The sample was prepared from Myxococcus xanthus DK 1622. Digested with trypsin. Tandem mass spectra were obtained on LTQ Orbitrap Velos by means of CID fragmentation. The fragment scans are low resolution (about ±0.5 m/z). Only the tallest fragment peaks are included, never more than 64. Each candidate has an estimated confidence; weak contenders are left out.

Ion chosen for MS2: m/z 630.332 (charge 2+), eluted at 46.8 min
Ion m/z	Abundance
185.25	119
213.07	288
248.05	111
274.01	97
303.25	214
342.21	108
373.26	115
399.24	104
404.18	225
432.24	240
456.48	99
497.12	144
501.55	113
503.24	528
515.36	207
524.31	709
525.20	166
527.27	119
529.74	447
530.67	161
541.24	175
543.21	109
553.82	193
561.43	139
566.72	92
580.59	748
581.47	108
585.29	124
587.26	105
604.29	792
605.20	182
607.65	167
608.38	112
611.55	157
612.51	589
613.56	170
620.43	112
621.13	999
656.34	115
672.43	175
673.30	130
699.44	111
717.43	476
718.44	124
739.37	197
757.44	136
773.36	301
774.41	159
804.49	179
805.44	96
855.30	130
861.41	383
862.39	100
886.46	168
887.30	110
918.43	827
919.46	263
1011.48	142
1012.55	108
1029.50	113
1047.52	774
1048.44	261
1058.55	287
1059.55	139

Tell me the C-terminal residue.
R, arginine.

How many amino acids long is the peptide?
The peptide is 12 residues long.

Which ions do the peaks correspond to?
y_2 +QR	303.25
y_3 +E	432.24
y_4 +A	503.24
y_5 +T	604.29
y_6 +L	717.43
y_7 +S	804.49
y_8 +G	861.41
y_9 +G	918.43
y_10 +E	1047.52
y_10 2+	524.31
b_2 +VL	213.07
b_3 +E	342.21
b_4 +G	399.24
b_6 +GS	543.21
b_7 +L	656.34
b_8 +T	757.44
y_5-NH3	587.26
y_10-H2O	1029.50
b_8-H2O	739.37
a_2	185.25
parent-H2O 2+	621.13
y_5 M+1	605.20
y_6 M+1	718.44
y_7 M+1	805.44
y_8 M+1	862.39
y_9 M+1	919.46
y_10 M+1	1048.44

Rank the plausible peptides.
VLEGGSLTAEQR - 99%